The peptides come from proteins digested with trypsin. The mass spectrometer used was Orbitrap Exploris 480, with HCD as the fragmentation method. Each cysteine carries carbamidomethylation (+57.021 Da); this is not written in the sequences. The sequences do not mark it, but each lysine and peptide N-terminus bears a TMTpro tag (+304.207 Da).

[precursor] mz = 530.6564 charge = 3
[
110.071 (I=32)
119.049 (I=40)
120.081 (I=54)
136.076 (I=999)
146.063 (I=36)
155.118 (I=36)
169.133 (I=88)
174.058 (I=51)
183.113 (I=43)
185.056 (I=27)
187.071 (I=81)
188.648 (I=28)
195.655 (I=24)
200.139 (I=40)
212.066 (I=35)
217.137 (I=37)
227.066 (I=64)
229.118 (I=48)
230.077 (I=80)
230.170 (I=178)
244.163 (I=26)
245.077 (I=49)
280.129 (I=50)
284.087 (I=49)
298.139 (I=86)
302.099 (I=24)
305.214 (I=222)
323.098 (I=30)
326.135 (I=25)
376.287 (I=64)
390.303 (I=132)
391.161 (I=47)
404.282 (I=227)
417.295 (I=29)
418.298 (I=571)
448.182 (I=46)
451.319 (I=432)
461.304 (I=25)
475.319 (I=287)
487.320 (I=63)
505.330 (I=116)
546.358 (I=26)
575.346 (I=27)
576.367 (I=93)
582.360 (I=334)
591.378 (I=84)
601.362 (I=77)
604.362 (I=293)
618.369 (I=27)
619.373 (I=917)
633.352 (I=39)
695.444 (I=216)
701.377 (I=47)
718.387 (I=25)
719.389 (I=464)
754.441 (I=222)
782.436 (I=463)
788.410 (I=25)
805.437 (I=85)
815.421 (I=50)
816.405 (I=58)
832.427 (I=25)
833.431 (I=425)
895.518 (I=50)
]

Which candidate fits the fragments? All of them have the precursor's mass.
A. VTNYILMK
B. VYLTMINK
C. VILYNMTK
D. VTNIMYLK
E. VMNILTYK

A = VTNYILMK. Series b and y, matched ions: 8 for A, 2 for B, 2 for C, 4 for D and 2 for E.

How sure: very high, 99%
Fragment matches: 136.076 immonium Y | 305.214 cleaved tag | 376.287 a1 | 404.282 b1 | 451.319 y1 | 487.320 b2-H2O | 505.330 b2 | 582.360 y2 | 591.378 a3 | 601.362 b3-H2O | 619.373 b3 | 695.444 y3 | 754.441 a4 | 782.436 b4 | 895.518 b5